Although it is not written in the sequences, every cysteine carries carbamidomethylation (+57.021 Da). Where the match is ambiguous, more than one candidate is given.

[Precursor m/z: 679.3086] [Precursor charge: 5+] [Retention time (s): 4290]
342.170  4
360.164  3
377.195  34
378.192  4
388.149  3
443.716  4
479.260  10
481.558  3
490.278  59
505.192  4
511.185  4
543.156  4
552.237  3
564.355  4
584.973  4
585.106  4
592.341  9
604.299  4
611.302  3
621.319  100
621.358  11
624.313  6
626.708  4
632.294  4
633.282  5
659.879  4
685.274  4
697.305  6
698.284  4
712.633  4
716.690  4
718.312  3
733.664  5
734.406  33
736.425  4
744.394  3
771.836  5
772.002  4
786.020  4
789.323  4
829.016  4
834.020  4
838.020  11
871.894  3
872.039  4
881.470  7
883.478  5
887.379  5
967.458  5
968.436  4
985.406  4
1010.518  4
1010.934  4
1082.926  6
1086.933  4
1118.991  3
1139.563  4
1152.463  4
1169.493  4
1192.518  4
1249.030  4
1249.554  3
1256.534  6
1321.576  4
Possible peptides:
1. VIEHIM[Oxidation]EDLDTNADKQLSFEEFIMLMAR with a calcium ion in place of two protons (+37.947 Da) (unlocalised) (40%)
Observed mass: 3391.507 Da
Annotated peaks:
377.195	y3
490.278	y4
621.319	y5
734.406	y6
881.470	y7
1010.518	y8
1139.563	y9
479.260	b4
592.341	b5
1256.534	b21(2+)
838.020	b21(3+)
968.436	b24(3+)
360.164	y3-17
604.299	y5-17
1118.991	b19-17(2+)
1321.576	b22-17(2+)

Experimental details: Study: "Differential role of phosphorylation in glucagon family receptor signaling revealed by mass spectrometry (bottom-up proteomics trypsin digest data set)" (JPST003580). Sample origin: Homo sapiens. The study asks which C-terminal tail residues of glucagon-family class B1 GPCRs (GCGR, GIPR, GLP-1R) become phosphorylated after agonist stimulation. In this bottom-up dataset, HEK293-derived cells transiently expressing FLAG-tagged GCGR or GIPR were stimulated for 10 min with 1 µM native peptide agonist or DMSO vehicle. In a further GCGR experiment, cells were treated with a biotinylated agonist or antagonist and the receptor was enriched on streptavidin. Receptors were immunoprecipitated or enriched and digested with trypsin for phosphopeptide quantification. Digest: trypsin.